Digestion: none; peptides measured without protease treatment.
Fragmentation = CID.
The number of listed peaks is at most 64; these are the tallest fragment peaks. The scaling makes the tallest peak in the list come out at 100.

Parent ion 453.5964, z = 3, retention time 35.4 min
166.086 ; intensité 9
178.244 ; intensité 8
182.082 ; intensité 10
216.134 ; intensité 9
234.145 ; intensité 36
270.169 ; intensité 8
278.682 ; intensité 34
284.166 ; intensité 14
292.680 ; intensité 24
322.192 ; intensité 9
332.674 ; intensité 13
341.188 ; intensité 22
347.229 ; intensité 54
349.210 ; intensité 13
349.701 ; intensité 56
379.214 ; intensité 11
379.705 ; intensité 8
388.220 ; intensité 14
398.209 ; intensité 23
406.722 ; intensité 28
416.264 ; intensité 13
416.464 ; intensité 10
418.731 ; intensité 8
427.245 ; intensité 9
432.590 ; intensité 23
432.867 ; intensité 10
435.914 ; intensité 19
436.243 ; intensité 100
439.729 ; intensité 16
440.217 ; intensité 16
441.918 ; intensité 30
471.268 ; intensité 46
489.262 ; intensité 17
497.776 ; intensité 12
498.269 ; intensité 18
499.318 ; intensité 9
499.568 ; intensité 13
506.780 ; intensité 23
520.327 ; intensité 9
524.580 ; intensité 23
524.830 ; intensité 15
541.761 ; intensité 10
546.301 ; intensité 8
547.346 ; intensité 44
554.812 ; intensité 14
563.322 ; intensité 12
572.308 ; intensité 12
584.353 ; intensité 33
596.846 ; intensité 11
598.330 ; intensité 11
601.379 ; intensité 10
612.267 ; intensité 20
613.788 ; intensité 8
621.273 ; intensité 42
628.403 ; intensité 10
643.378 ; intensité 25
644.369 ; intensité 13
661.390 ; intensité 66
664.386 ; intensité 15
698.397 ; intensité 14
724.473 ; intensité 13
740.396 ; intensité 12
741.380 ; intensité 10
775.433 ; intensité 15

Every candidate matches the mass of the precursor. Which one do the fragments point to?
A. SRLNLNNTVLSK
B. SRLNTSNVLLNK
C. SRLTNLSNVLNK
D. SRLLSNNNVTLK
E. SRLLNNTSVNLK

Answer A: SRLNLNNTVLSK. Totals of matched b and y ions: 14 for A, 2 for B, 1 for C, 0 for D and 7 for E.

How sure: 0.99
Fragment annotation: 436.243 (y8-NH3^2+), 661.390 (y6), 349.701 (b6^2+), 347.229 (y3), 471.268 (b4), 547.346 (y5), 234.145 (y2), 584.353 (b5), 406.722 (b7^2+), 643.378 (y6-H2O), 292.680 (b5^2+), 398.209 (b7-NH3^2+), 506.780 (b9^2+), 341.188 (b6-NH3^2+), 498.269 (b9-NH3^2+), 775.433 (y7), 284.166 (b5-NH3^2+), 388.220 (y7^2+), 554.812 (b10-NH3^2+), 698.397 (b6), 644.369 (y6-NH3), 563.322 (b10^2+), 497.776 (b9-H2O^2+), 379.214 (y7-H2O^2+), 598.330 (b11-NH3^2+), 322.192 (y6-H2O^2+), 216.134 (y2-H2O), 379.705 (y7-NH3^2+)